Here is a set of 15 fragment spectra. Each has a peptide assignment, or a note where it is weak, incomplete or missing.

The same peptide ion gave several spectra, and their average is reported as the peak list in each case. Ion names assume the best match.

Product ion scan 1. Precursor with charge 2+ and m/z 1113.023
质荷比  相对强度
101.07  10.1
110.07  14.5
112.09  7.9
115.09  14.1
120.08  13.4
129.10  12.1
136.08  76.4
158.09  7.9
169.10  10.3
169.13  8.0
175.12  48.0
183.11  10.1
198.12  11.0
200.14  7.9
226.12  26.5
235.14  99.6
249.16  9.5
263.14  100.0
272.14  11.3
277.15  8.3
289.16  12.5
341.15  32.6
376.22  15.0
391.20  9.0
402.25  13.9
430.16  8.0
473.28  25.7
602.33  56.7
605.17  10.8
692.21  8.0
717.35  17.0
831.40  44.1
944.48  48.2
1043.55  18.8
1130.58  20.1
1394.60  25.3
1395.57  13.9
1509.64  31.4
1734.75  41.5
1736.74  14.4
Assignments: 263.14: b2 | 235.14: a2 | 136.08: imm Y | 602.33: y5 | 944.48: y8 | 175.12: y1 | 831.40: y7 | 1734.75: b14-18 | 341.15: internal-PQD | 226.12: internal-PQ | 473.28: y4 | 1130.58: y10 | 1043.55: y9 | 717.35: y6 | 376.22: b3 | 402.25: y3 | 289.16: y2 | 272.14: y2-17 | 198.12: internal-PQ-28 | 101.07: imm Q | 249.16: internal-YL-28 | 391.20: internal-YLN | 277.15: internal-YL | 430.16: internal-NDEA | 112.09: imm R-17 | 158.09: y1-17
Proposed peptide: VYLNPQDC(hex)SVINDEALNR (very high, 99%)
Calculated monoisotopic mass: 2224.0318 Da; Protein: Putative glucose-6-phosphate 1-epimerase (yeaD, P39173); Residues: 210-227; Taxon: Escherichia coli

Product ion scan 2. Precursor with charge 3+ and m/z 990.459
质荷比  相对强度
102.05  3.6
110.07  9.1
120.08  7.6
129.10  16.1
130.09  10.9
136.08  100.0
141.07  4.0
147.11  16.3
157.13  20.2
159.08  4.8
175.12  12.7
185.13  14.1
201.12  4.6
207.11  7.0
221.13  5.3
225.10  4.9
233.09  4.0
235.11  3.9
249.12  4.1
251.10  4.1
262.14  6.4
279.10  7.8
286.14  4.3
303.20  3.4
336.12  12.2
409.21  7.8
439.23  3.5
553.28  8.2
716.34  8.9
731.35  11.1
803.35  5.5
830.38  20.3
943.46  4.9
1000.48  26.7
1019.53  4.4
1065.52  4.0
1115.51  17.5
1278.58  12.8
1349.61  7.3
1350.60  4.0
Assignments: 136.08: imm Y | 1000.48: y8 | 830.38: y6 | 157.13: internal-LA-28 | 1115.51: y9 | 185.13: internal-LA | 1278.58: y10 | 175.12: y1 | 336.12: internal-YDG | 716.34: y5 | 553.28: y4 | 279.10: internal-YD | 1349.61: y11 | 207.11: internal-AY-28 | 943.46: y7 | 225.10: b2-18 | 286.14: internal-DGL | 251.10: internal-YD-28 | 1350.60: y11 isotope | 235.11: internal-AY | 439.23: y3
Proposed peptide: QNNM(ox)TLDQM(ox)RSRLAYDGLNYNTYR (high, 90%)
Calculated monoisotopic mass: 2968.3556 Da; Protein: Chaperone SurA (surA, P0ABZ6); Residues: 106-129; Taxon: Escherichia coli

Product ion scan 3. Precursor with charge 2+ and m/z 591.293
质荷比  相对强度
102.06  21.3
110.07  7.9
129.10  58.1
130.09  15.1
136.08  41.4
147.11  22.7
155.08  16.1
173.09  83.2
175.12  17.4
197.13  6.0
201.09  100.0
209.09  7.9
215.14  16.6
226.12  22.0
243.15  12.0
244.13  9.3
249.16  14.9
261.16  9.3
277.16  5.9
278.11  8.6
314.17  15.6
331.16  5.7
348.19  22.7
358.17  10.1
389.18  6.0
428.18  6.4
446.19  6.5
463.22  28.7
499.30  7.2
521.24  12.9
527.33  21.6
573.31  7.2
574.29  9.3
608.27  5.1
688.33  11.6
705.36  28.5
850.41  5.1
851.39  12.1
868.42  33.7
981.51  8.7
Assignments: 201.09: b2 | 173.09: a2 | 129.10: y1-18 | 136.08: imm Y | 868.42: y7 | 463.22: y4 | 705.36: y6 | 147.11: y1 | 348.19: y3 | 102.06: imm E | 314.17: b3 | 130.09: y1-17 | 249.16: internal-IY-28 | 521.24: internal-YNKD | 851.39: y7-17 | 243.15: y2-18 | 688.33: y6-17 | 358.17: internal-NKD | 261.16: y2 | 244.13: y2-17 | 574.29: y5-17 | 981.51: y8 | 278.11: internal-YN | 446.19: y4-17 | 277.16: internal-IY | 331.16: y3-17 | 850.41: y7-18
Proposed peptide: AEIYNKDSNK (very high, 99%)
Calculated monoisotopic mass: 1180.5724 Da; Protein: Putative outer membrane porin protein NmpC (nmpC, P21420); Residues: 24-33; Taxon: Escherichia coli

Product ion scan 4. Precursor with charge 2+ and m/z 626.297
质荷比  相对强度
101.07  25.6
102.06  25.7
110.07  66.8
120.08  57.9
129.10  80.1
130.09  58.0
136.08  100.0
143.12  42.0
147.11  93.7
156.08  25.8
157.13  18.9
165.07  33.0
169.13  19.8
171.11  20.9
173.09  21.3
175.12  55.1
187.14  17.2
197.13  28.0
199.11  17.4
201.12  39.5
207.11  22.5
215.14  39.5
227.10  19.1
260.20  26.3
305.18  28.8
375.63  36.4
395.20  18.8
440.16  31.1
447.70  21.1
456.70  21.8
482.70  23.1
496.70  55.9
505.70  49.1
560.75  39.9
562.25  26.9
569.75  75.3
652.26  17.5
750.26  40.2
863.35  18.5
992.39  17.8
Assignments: 147.11: y1 | 129.10: y1-18 | 569.75: y10^2+ | 130.09: y1-17 | 750.26: b7 | 560.75: y10-18^2+ | 260.20: y2 | 102.06: imm E | 456.70: y8^2+ | 447.70: y8-18^2+ | 863.35: b8 | 992.39: b9
Proposed peptide: LPEAGEDLELK and a potassium ion in place of a proton (+37.956 Da), position not fixed by the fragments (very high, 99%)
Protein: tRNA-modifying protein YgfZ (ygfZ, P0ADE8); Residues: 258-268; Taxon: Escherichia coli

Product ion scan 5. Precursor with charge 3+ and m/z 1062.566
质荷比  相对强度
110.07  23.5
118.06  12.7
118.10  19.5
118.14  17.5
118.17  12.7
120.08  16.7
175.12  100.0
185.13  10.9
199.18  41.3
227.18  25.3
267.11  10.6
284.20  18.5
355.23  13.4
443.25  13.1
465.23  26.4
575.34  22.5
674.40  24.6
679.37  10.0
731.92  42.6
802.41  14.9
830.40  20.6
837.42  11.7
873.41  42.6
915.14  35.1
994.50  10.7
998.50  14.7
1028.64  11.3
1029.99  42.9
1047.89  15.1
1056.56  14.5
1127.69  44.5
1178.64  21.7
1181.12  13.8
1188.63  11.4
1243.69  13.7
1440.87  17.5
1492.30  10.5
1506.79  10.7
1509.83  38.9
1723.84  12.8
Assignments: 175.12: y1 | 1127.69: y10 | 1029.99: b19^2+ | 873.41: b16^2+ | 199.18: a2 | 227.18: b2 | 674.40: y6 | 110.07: imm H | 1440.87: y13 | 120.08: imm F | 1056.56: precursor-18^3+ | 1181.12: y22-17^2+ | 355.23: internal-IQL | 443.25: b4 | 1028.64: y9 | 185.13: internal-LA | 267.11: internal-HE | 679.37: b6
Proposed peptide: IITDVHEPSQAQPVAD(co2)VVDVIQLPAFLAR (high, 90%)
Calculated monoisotopic mass: 3184.6768 Da; Protein: 2-dehydro-3-deoxyphosphooctonate aldolase (kdsA, P0A715); Residues: 92-120; Taxon: Escherichia coli

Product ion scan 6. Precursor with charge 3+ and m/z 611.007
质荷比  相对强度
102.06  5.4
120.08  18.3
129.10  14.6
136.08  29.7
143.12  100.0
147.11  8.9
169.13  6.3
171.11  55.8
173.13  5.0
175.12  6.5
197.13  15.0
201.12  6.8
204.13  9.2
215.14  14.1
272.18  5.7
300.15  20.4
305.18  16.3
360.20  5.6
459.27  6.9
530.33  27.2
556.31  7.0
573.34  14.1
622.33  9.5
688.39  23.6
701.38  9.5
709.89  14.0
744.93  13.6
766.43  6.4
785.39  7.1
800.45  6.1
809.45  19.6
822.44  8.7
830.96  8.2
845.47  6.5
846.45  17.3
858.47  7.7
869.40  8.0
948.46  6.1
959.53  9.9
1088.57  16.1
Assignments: 143.12: a2 | 171.11: b2 | 300.15: b3 | 120.08: imm F | 305.18: y3 | 129.10: y1-18 | 573.34: y5 | 709.89: y13^2+ | 701.38: y13-17^2+ | 204.13: y2 | 147.11: y1 | 822.44: y15-17^2+ | 830.96: y15^2+ | 556.31: y5-17 | 766.43: y14^2+ | 102.06: imm E
Proposed peptide: AVEIGSFLLGRDPK(carb)TGK (low, 60%) or (carb)-AVEIGSFLLGRDPKTGK (low, 40%)
Protein: Tryptophanase (tnaA, P0A853); Residues: 393-409; Taxon: Escherichia coli

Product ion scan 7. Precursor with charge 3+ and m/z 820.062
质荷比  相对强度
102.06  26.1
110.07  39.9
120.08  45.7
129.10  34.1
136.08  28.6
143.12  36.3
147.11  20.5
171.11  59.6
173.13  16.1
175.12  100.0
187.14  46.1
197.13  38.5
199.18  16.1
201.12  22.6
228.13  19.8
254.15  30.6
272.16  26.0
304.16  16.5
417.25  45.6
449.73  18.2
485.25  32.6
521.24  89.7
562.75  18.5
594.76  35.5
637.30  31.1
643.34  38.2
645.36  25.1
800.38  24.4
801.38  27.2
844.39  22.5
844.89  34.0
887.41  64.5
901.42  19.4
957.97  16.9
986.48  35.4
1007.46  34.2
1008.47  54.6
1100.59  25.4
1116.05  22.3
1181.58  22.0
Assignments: 175.12: y1 | 171.11: b2 | 120.08: imm F | 417.25: y3 | 643.34: y5 | 143.12: a2 | 1007.46: y8 | 254.15: b3-18 | 136.08: imm Y | 102.06: imm E | 272.16: b3 | 304.16: y2
Proposed peptide: VATITLNPAY(ph)DLVGFC(cam)PEIER (moderate, 75%) or VATIT(ph)LNPAYDLVGFC(cam)PEIER (very low, 15%) or none of these (very low, 10%)
Protein: 1-phosphofructokinase (fruK, P0AEW9); Residues: 5-25; Taxon: Escherichia coli

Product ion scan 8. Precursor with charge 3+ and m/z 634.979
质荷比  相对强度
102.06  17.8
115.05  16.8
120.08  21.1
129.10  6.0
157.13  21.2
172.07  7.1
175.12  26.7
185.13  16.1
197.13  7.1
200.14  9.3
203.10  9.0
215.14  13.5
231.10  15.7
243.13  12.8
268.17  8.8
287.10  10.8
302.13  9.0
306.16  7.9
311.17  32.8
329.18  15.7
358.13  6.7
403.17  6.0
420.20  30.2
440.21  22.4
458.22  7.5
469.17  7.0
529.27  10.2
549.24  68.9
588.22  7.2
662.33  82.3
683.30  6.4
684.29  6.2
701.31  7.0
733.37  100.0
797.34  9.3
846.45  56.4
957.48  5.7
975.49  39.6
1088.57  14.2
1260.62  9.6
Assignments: 733.37: y6 | 662.33: y5 | 549.24: y4 | 846.45: y7 | 975.49: y8 | 311.17: b3-18 | 420.20: y3 | 175.12: y1 | 440.21: b4-18 | 157.13: internal-LA-28 | 102.06: imm E | 115.05: b1 | 185.13: internal-LA | 231.10: internal-TE | 329.18: b3 | 1088.57: y9 | 215.14: internal-LT | 243.13: internal-IE | 287.10: internal-NGD | 529.27: b5 | 1260.62: y11 | 200.14: a2 | 797.34: b8-18 | 203.10: internal-TE-28 | 302.13: internal-TEA | 306.16: y2 | 458.22: b4 | 197.13: internal-LT-18 | 172.07: internal-NG | 358.13: internal-ANGD | 683.30: b7-17 | 403.17: y3-17 | 957.48: y8-18
Proposed peptide: (carb)-ALTEANGDIELAIENMR (very high, 99%)
Calculated monoisotopic mass: 1901.9153 Da; Protein: Elongation factor Ts (tsf, P0A6P1); Residues: 26-42; Taxon: Escherichia coli

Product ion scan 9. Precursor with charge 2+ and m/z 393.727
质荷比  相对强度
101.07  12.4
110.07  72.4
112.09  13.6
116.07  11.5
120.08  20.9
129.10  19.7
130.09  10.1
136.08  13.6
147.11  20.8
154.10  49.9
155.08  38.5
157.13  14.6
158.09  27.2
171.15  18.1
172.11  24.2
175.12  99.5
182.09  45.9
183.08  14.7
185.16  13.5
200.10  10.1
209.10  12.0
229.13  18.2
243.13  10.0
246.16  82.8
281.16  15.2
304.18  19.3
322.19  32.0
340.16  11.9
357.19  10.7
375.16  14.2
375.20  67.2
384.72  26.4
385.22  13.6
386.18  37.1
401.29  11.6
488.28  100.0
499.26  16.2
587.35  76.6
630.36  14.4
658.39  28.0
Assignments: 488.28: y4 | 175.12: y1 | 246.16: y2 | 587.35: y5 | 375.20: y3 | 182.09: b2-18 | 658.39: y6 | 158.09: y1-17 | 384.72: precursor-18^2+ | 172.11: a2 | 229.13: y2-17 | 281.16: b3-18 | 183.08: b2-17 | 385.22: precursor-17^2+ | 112.09: imm R-17 | 101.07: a1 | 357.19: y3-18 | 200.10: b2 | 243.13: internal-IS(ac)
Proposed peptide: QAVIS(ac)AR (very high, 99%)
Calculated monoisotopic mass: 785.4396 Da

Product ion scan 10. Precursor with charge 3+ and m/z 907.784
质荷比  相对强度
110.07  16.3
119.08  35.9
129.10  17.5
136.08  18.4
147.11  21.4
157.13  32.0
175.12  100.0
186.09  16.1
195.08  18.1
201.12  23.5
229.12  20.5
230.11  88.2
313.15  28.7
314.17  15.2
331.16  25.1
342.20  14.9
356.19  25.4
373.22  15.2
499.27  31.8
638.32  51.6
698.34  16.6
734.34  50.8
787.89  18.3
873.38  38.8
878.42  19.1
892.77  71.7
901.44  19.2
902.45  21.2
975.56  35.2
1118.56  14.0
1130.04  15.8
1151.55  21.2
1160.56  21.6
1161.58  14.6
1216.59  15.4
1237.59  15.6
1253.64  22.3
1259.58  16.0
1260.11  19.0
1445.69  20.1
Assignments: 175.12: y1 | 230.11: b2 | 734.34: y13-17^2+ | 975.56: y9 | 313.15: b3-18 | 356.19: y3-17 | 331.16: b3 | 136.08: imm Y | 314.17: internal-ELA | 373.22: y3
Proposed peptide: TQTAPVATPQELADY(no2)DAIIFGTPTR (high, 90%)
Calculated monoisotopic mass: 2720.3293 Da; Protein: NAD(P)H dehydrogenase (quinone) (wrbA, P0A8G6); Residues: 55-79; Taxon: Escherichia coli

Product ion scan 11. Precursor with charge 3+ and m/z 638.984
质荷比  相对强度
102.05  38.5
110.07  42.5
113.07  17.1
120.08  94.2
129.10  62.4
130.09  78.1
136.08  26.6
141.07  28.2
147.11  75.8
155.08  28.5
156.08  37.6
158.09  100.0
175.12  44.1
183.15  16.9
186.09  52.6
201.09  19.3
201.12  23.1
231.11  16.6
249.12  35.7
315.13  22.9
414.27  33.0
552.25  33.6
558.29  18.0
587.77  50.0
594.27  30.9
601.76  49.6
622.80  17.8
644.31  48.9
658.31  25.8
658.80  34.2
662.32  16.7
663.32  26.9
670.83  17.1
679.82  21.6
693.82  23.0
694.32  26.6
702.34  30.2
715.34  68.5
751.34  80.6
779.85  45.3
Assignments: 158.09: a2 | 120.08: imm F | 130.09: y1-17 | 147.11: y1 | 129.10: y1-18 | 186.09: b2 | 414.27: y4 | 136.08: imm Y
Proposed peptide: NAEFLQAYGVAIADGPLK with a potassium ion in place of a proton (+37.956 Da) (unlocalised) (low, 60%) or none of these (low, 40%)

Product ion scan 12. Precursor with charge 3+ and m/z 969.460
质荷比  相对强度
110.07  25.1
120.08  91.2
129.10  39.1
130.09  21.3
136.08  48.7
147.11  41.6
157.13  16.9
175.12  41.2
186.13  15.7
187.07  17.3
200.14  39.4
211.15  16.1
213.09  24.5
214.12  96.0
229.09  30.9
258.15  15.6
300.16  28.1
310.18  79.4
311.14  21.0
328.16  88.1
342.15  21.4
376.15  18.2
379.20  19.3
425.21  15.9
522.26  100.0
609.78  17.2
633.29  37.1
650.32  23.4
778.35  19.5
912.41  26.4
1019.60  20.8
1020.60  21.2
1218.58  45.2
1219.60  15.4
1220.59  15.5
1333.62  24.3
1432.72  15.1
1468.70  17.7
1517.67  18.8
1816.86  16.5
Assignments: 522.26: y4 | 214.12: b2 | 120.08: imm F | 328.16: b3 | 310.18: y2 | 136.08: imm Y | 1218.58: b13 | 147.11: y1 | 129.10: y1-18 | 633.29: y5-17 | 229.09: internal-NN | 912.41: y7 | 213.09: internal-PD | 650.32: y5 | 130.09: y1-17 | 311.14: b3-17 | 376.15: internal-PDY | 187.07: internal-AD | 425.21: y3 | 186.13: a2 | 1220.59: b13 2nd isotope | 1219.60: b13 isotope
Proposed peptide: VNNIGEIAAAGADMFVAGSAIFDQPDYK plus a sodium ion in place of a proton (+21.982 Da), site not determined (high, 90%)
Protein: Ribulose-phosphate 3-epimerase (rpe, P0AG07); Residues: 182-209; Taxon: Escherichia coli

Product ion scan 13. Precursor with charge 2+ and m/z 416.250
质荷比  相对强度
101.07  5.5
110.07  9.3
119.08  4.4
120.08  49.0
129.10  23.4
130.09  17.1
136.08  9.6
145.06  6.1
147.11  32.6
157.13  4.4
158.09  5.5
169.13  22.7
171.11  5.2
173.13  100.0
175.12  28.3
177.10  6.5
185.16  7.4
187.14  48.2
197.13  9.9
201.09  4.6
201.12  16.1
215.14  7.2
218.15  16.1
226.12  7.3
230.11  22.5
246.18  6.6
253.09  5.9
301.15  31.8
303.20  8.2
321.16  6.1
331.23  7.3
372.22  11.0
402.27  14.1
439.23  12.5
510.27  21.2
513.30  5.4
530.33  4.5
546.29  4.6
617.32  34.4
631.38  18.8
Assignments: 173.13: a2 | 147.11: y1 | 301.15: internal-TQA | 129.10: y1-18 | 631.38: y6 | 130.09: y1-17 | 218.15: y2 | 201.12: b2 | 402.27: y4 | 331.23: y3 | 101.07: imm Q | 513.30: y5-17 | 530.33: y5
Proposed peptide: SLTQALAK (very high, 99%)
Calculated monoisotopic mass: 830.4862 Da; Protein: Aspartate carbamoyltransferase catalytic subunit (pyrB, P0A786); Residues: 172-179; Taxon: Escherichia coli

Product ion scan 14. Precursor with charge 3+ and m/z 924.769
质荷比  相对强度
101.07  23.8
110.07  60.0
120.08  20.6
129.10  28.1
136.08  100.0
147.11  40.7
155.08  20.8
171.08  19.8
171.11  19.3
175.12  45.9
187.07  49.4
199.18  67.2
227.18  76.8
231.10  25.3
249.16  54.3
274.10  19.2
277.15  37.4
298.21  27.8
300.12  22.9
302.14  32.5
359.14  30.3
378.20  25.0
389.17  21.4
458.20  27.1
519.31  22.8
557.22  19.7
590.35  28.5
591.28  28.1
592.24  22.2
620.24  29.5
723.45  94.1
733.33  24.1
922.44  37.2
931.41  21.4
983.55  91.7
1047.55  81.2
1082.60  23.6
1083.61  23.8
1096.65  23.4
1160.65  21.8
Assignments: 136.08: imm Y | 110.07: imm H | 147.11: y1 | 620.24: b6-17 | 129.10: y1-18 | 378.20: y4 | 733.33: b7-17 | 101.07: a1 | 931.41: b9-17
Proposed peptide: QAQDGHLPTLDLTASTGISDTSYSGSK + a sodium ion in place of a proton (+21.982 Da) (site open) (low, 60%) or none of these (low, 40%)

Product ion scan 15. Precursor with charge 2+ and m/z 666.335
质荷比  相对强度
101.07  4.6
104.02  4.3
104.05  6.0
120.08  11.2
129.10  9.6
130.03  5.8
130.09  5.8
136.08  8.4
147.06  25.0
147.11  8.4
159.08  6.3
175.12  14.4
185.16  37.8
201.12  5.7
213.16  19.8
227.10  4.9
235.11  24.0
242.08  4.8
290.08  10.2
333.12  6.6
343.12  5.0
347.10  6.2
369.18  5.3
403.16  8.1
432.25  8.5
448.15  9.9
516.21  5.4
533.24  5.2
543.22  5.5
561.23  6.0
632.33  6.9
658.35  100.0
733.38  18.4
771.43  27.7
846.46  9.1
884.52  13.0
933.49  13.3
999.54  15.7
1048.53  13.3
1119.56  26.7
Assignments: 658.35: y6 | 771.43: y7 | 999.54: y9 | 175.12: y1 | 884.52: y8 | 448.15: b4 | 432.25: y4 | 333.12: b3 | 561.23: b5 | 543.22: b5-18 | 533.24: a5
Proposed peptide: (pam)-TGCDLLPETVGR (very high, 99%)
Calculated monoisotopic mass: 1330.6551 Da; Protein: 4-hydroxy-tetrahydrodipicolinate synthase (dapA, P0A6L2); Residues: 139-150; Taxon: Escherichia coli

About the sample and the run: Derived from Escherichia coli. These are HCD spectra.